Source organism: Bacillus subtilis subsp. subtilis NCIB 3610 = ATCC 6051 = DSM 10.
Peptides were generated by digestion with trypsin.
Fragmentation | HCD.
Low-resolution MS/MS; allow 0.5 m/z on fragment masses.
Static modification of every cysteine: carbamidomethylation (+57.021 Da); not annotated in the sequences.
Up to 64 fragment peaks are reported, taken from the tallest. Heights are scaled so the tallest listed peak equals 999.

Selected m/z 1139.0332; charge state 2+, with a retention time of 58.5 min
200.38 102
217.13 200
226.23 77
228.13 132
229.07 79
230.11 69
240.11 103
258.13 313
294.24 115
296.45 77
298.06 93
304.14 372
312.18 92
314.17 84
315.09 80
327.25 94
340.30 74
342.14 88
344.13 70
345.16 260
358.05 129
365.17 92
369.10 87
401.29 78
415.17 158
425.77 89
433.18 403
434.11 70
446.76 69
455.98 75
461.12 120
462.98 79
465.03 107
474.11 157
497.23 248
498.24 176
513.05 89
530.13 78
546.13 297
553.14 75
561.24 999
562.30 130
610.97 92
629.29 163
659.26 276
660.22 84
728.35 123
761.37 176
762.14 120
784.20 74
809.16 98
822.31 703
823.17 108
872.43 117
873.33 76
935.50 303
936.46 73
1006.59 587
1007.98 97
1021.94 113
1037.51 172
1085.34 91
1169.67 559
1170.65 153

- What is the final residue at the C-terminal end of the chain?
  R, that is, arginine.

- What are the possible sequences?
  SEQEGYDGELYAIYLLEER (high, 99%)

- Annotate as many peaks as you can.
  - b2, 217.13
- y2, 304.14
- b3-H2O, 327.25
- b3, 345.16
- y3-H2O, 415.17
- y3, 433.18
- y3 isotope, 434.11
- b4-H2O, 455.98
- b4, 474.11
- b5-H2O, 513.05
- y4, 546.13
- y5, 659.26
- y5 isotope, 660.22
- b7, 809.16
- y6, 822.31
- y6 isotope, 823.17
- y7, 935.50
- y7 isotope, 936.46
- y8, 1006.59
- y9, 1169.67
- y9 isotope, 1170.65

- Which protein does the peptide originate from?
  Uncharacterized N-acetyltransferase YuaI (yuaI, O32075), residues 77 to 95.

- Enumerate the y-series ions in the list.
  y2, y3, y4, y5, y6, y7, y8 and y9.